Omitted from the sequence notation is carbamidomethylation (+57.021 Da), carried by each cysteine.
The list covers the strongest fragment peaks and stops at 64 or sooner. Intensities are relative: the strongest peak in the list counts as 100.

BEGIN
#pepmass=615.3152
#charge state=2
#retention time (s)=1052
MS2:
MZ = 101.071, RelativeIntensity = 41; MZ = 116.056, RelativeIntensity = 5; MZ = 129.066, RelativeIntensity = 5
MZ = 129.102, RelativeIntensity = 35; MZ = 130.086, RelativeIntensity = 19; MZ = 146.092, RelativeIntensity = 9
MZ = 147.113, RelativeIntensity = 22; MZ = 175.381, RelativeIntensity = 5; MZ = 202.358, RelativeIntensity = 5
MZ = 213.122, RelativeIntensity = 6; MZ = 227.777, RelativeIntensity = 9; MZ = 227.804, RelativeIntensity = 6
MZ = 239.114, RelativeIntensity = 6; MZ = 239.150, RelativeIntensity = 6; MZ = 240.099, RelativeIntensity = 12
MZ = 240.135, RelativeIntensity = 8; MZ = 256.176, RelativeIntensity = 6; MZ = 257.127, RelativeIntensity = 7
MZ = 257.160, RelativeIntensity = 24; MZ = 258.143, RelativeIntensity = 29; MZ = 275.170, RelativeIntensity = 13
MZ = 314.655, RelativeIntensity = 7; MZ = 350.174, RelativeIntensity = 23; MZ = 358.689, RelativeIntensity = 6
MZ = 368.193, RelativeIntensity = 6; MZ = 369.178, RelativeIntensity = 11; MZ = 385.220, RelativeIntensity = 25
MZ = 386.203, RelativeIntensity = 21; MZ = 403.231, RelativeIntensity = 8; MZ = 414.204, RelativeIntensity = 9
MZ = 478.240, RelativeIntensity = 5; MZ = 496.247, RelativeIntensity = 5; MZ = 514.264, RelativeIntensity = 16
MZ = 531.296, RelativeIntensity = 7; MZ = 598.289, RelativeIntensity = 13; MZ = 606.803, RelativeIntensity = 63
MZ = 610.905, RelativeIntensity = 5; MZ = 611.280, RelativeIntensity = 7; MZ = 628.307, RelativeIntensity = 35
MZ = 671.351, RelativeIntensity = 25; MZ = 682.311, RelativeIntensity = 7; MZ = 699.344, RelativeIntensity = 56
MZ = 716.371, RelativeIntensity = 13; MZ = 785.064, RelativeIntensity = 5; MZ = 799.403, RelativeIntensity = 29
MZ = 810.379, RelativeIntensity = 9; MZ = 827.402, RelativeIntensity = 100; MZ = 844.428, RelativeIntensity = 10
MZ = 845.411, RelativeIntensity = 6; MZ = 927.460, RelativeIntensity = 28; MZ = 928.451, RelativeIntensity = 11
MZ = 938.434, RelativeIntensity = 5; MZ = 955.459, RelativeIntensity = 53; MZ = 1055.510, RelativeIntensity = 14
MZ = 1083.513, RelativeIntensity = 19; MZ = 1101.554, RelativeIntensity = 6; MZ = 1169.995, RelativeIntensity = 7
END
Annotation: 147.11 (y(1) +K), 275.17 (y(2) +Q), 403.23 (y(3) +Q), 531.30 (y(4) +Q), 716.37 (y(6) +NA), 358.69 (y(6)^2), 845.41 (y(7) +E), 256.18 (b(2) +RV), 385.22 (b(3) +E), 514.26 (b(4) +E), 628.31 (b(5) +N), 314.66 (b(5)^2), 699.34 (b(6) +A), 350.17 (b(6)^2), 827.40 (b(7) +Q), 414.20 (b(7)^2), 955.46 (b(8) +Q), 478.24 (b(8)^2), 1083.51 (b(9) +Q), 129.10 (y(1)-H2O), 130.09 (y(1)-NH3), 257.16 (y(2)-H2O), 258.14 (y(2)-NH3), 386.20 (y(3)-NH3), 1055.51 (y(9)-H2O), 239.15 (b(2)-NH3), 368.19 (b(3)-NH3), 496.25 (b(4)-H2O), 611.28 (b(5)-NH3), 682.31 (b(6)-NH3), 810.38 (b(7)-NH3), 938.43 (b(8)-NH3), 671.35 (a(6)), 799.40 (a(7)), 927.46 (a(8)), 606.80 (precursor-NH3^2), 257.13 (int(QQ)), 101.07 (immonium Q)
Hits:
1. RVEENAQQQK | near certain
Mods: none
Monoisotopic mass: 1228.6160 Da
Backbone bonds with an ion: 8 of 9
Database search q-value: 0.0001
Protein's organism: Mus musculus
Observed mass: 1228.616 Da
Residues the ladder does not order: R1-V2

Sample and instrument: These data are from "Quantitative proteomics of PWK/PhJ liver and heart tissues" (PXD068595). Sample: Mus musculus. Study of the PWK/PhJ mouse as a model of diet-induced steatohepatitis with cardiac dysfunction. Male and female mice housed at thermoneutral or room temperature were fed chow or Western diet, and liver and heart tissues were profiled by label-free proteomics. Conditions of this sample: strain: PWK/PhJ; material: heart. Protein cleavage by trypsin. Spectra from Orbitrap Exploris 480, fragmentation method HCD.